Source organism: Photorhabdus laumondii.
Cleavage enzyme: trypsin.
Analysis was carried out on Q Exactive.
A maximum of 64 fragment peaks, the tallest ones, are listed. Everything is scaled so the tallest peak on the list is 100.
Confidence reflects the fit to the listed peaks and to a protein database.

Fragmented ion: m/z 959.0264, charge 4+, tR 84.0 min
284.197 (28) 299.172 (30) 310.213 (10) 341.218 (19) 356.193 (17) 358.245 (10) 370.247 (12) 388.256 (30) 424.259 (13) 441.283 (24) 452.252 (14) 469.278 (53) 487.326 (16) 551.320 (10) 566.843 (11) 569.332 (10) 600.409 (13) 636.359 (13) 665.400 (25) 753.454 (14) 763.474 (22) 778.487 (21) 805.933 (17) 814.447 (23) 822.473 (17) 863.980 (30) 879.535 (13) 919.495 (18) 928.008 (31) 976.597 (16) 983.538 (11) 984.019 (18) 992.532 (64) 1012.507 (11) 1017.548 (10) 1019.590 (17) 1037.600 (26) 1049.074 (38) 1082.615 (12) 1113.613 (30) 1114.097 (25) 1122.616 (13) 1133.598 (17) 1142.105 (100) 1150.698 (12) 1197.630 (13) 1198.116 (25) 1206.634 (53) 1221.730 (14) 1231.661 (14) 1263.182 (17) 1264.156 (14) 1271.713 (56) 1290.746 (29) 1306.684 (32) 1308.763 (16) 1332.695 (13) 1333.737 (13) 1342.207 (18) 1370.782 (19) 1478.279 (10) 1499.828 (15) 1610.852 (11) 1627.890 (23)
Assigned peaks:
* 388.256 = y3
* 487.326 = y4
* 600.409 = y5
* 763.474 = y6
* 976.597 = y8
* 1271.713 = y11
* 636.359 = y11++
* 1370.782 = y12
* 1499.828 = y13
* 1627.890 = y14
* 814.447 = y14++
* 863.980 = y15++
* 928.008 = y16++
* 992.532 = y17++
* 1049.074 = y18++
* 1142.105 = y20++
* 1206.634 = y21++
* 1263.182 = y22++
* 1306.684 = y23++
* 1342.207 = y24++
* 284.197 = b3
* 341.218 = b4
* 469.278 = b5
* 665.400 = b7
* 778.487 = b8
* 879.535 = b9
* 1037.600 = b11
* 1150.698 = b12
* 1221.730 = b13
* 1308.763 = b14
* 370.247 = y3-H2O
* 1610.852 = y14-NH3
* 805.933 = y14-NH3++
* 983.538 = y17-H2O++
* 984.019 = y17-NH3++
* 1133.598 = y20-NH3++
* 1198.116 = y21-NH3++
* 452.252 = b5-NH3
* 1019.590 = b11-H2O
* 1290.746 = b14-H2O
* 441.283 = a5
* 299.172 = LGQ internal
* 310.213 = PVL internal
* 356.193 = QVQ internal
* 569.332 = PVLTGT internal
Match: GILGQPVLTGTLASLEGEIEQVQEVGTHNVYLVQIK
Match probability: 0.99
Other possibilities: none
Mods: none | Chemical formula: C171H282N44O55 | Calculated mass: 3832.0622 Da | Mass error: +3.7 ppm | Cleavages seen: 25 of 35 | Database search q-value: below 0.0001 | Protein: 4-hydroxyphenylacetate 3-monooxygenase reductase component (hpaC, A0A6L9JMH5) | Protein positions: 107-142 | Order not fixed by the main ion series: G1-L3, P6-V7, G10-T11, G17-E18, G26-H28, N29-V30, Q34-K36